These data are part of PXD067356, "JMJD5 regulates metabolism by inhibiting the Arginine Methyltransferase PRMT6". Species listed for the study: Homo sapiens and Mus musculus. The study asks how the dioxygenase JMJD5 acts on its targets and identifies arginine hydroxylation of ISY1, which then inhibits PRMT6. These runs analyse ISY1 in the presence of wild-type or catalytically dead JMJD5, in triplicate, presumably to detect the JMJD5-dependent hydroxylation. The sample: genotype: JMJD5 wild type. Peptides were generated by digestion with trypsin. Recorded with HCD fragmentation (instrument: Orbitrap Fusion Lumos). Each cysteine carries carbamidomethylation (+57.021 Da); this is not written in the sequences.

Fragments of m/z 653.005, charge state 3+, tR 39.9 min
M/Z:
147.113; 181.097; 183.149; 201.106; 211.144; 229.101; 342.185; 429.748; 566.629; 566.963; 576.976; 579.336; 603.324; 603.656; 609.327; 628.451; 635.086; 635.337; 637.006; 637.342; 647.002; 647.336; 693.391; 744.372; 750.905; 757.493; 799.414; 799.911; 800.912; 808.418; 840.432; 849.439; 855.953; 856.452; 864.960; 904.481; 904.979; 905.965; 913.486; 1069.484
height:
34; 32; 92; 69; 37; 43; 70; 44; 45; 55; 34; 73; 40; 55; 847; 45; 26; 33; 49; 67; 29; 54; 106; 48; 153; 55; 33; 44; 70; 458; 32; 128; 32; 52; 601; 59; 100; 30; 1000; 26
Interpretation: MPLDDLDREDEVRLLK [almost certain, 99%]
PTMs: none
Chemical formula: C83H141N23O29S
Theoretical neutral mass: 1955.9986 Da
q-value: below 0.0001
Neutral mass: 1955.993 Da
Stretches of unproven order: L6-D7, R8-D10, V12-L15
Peaks accounted for: 147.113 y1 | 183.149 int(PL-CO) | 201.106 a2 | 211.144 int(PL) | 229.101 b2 | 342.185 b3 | 576.976 y14³⁺ | 579.336 y9²⁺ | 609.327 y15³⁺ | 628.451 y5 | 647.002 p-H2O³⁺ | 647.336 p-NH3³⁺ | 693.391 y11²⁺ | 750.905 y12²⁺ | 757.493 y6 | 799.414 y13-H2O²⁺ | 799.911 y13-NH3²⁺ | 808.418 y13²⁺ | 855.953 y14-H2O²⁺ | 856.452 y14-NH3²⁺ | 864.960 y14²⁺ | 904.481 y15-H2O²⁺ | 904.979 y15-NH3²⁺ | 913.486 y15²⁺